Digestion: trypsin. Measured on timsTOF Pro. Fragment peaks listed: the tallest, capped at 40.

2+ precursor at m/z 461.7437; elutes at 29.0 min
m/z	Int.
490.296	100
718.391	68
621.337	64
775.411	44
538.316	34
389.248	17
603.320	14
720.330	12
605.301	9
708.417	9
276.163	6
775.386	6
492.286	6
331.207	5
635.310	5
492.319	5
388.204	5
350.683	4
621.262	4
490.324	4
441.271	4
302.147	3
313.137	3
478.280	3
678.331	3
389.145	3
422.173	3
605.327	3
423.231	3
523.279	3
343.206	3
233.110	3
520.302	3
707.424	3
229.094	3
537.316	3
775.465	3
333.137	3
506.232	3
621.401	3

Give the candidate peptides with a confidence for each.
FGPMTITR [99%]

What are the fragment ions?
276.163 is y2, 302.147 is b3, 388.204 is y7++, 389.248 is y3, 490.296 is y4, 603.320 is y5-H2O, 621.337 is y5, 718.391 is y6, 775.411 is y7

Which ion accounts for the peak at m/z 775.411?
m/z 775.411 represents y7, namely the last 7 residues (GPMTITR), charge 1+.

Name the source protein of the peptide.
Two-component response regulator (CCNA_02783, A0A0H3CD37), residues 396 to 403.

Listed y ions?
y2, y3, y4, y5, y6 and y7.

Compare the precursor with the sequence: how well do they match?
The calculated value is m/z 461.7444, and the resulting error is -1.5 ppm.